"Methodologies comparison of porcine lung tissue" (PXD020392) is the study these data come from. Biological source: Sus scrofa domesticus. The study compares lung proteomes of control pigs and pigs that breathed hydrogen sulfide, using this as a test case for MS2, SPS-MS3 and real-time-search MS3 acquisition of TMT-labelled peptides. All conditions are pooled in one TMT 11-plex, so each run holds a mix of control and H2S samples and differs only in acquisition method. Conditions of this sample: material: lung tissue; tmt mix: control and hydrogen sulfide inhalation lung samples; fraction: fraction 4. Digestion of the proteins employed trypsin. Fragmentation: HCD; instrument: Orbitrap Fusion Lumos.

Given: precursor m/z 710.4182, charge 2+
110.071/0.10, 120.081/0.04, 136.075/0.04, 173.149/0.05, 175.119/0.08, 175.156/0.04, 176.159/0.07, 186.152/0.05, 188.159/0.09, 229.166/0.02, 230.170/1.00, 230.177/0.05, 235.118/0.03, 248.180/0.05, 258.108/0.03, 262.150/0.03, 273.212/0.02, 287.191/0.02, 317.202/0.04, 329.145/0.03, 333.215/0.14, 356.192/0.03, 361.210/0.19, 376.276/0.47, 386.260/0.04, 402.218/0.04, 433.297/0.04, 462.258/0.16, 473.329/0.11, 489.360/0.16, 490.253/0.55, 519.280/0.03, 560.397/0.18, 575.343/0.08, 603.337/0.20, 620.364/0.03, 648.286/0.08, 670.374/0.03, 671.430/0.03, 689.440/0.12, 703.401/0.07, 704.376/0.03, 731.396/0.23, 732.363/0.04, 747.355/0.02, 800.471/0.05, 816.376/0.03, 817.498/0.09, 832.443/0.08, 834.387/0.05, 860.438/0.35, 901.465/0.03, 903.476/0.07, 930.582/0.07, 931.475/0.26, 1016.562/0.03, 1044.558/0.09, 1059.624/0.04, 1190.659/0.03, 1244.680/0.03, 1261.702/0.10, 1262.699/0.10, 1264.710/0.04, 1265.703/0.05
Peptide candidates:
1. [TMT6plex]-MEIQEAIK[TMT6plex] | confident, 99%
Monoisotopic mass: 1418.8209 Da
Mass error: +0.7 ppm
Explained intensity: 73%
Cleavages seen: 7 of 7
Order not shown by the fragments: none
Fragment ions: tag ion at 230.170, internal-QE at 258.108, internal-QEA at 329.145, a1+ at 333.215, b1+ at 361.210, y1+ at 376.276, a2+ at 462.258, y2+ at 489.360, b2+ at 490.253, y3+ at 560.397, a3+ at 575.343, b3+ at 603.337, y4-H2O+ at 671.430, y4+ at 689.440, a4+ at 703.401, b4+ at 731.396, y5-NH3+ at 800.471, y5+ at 817.498, a5+ at 832.443, b5+ at 860.438, a6+ at 903.476, y6+ at 930.582, b6+ at 931.475, a7+ at 1016.562, b7+ at 1044.558, y7+ at 1059.624